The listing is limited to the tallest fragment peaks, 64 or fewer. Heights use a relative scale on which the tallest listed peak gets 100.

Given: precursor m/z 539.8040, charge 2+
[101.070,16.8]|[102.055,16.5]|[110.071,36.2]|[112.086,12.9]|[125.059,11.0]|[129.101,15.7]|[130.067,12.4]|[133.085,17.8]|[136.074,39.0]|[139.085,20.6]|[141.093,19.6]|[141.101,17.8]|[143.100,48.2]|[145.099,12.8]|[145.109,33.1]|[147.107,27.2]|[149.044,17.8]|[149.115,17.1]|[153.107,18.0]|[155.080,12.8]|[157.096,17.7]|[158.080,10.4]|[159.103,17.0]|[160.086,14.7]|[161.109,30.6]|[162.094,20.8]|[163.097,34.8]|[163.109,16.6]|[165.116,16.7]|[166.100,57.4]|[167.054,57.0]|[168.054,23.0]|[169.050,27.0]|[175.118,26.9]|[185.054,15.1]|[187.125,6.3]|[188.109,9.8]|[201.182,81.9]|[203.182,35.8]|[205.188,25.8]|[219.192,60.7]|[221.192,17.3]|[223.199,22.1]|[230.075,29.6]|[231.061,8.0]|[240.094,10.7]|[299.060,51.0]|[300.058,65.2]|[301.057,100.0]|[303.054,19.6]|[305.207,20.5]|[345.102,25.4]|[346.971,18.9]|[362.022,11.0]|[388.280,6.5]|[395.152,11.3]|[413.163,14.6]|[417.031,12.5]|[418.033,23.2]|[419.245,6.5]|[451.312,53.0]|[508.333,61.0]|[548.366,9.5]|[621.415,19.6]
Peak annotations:
451.312	y1
508.333	y2
621.415	y3
231.061	b2
345.102	b3
305.207	cleaved tag
Plausible peptides:
1) DDNILGK[iTRAQ8plex]: 35%

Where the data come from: Cleaved with trypsin. The fragmentation method was HCD, and the measurements were made on Q Exactive HF.